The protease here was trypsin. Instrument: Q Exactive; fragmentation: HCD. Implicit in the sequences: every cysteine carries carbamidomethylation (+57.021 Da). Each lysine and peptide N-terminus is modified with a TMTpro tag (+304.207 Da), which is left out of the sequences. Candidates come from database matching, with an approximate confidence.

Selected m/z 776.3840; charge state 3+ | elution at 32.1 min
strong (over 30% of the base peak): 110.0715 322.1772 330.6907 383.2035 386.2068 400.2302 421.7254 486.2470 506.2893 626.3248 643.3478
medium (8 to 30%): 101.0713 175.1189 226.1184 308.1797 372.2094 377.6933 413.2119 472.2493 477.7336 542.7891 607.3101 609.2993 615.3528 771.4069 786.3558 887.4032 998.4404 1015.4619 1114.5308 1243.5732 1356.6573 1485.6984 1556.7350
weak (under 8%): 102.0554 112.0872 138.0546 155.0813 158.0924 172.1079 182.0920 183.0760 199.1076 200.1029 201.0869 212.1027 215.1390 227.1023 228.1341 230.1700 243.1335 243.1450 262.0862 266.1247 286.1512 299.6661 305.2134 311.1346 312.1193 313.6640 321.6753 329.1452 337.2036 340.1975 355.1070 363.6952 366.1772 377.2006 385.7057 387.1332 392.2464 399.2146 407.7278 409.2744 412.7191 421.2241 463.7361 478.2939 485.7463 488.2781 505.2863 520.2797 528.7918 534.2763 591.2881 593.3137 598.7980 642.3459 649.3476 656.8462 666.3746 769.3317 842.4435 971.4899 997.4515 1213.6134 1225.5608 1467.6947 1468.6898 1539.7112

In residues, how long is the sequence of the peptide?
Residues: 17.

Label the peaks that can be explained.
  175.1189 y1
  400.2302 y3
  626.3248 y5
  313.6640 y5(2+)
  786.3558 y6
  887.4032 y7
  1015.4619 y8
  1114.5308 y9
  1243.5732 y10
  1356.6573 y11
  1485.6984 y12
  1556.7350 y13
  392.2464 b1
  506.2893 b2
  643.3478 b3
  322.1772 b3(2+)
  771.4069 b4
  386.2068 b4(2+)
  842.4435 b5
  421.7254 b5(2+)
  971.4899 b6
  486.2470 b6(2+)
  542.7891 b7(2+)
  1213.6134 b8
  607.3101 b8(2+)
  656.8462 b9(2+)
  158.0924 y1-NH3
  286.1512 y2-NH3
  383.2035 y3-NH3
  609.2993 y5-NH3
  769.3317 y6-NH3
  997.4515 y8-H2O
  998.4404 y8-NH3
  1225.5608 y10-H2O
  1467.6947 y12-H2O
  1539.7112 y13-NH3
  488.2781 b2-H2O
  377.2006 b4-H2O(2+)
  377.6933 b4-NH3(2+)
  412.7191 b5-H2O(2+)
  413.2119 b5-NH3(2+)
  477.7336 b6-NH3(2+)
  534.2763 b7-NH3(2+)
  598.7980 b8-NH3(2+)
  478.2939 a2
  615.3528 a3
  172.1079 QA-CO internal
  183.0760 AE-H2O internal
  199.1076 PE-CO internal
  200.1029 QA internal
  201.0869 AE internal
  215.1390 EL-CO internal
  226.1184 PQ internal
  227.1023 PE internal
  228.1341 VQ internal
  243.1335 EL internal
  262.0862 TC internal
  266.1247 HQ internal
  311.1346 QAE-H2O internal
  329.1452 QAE internal
  387.1332 CPE internal
  101.0713 imm Q
  102.0554 imm E
  110.0715 imm H
  112.0872 imm R-NH3
  305.2134 intact tag
  1468.6898 y12-H2O+i

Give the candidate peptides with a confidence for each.
* SNHQAELEVQTCPEPQR: 99%

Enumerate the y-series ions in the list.
y1, y3, y5, y6, y7, y8, y9, y10, y11, y12 and y13.

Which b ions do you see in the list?
b1, b2, b3, b4, b5, b6, b7, b8 and b9.

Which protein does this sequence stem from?
Coiled-coil domain-containing protein 9B (CCDC9B, Q6ZUT6), residues 464 to 480.

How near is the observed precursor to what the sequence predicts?
The m/z should be 776.3838 in theory, so the error is +0.2 ppm.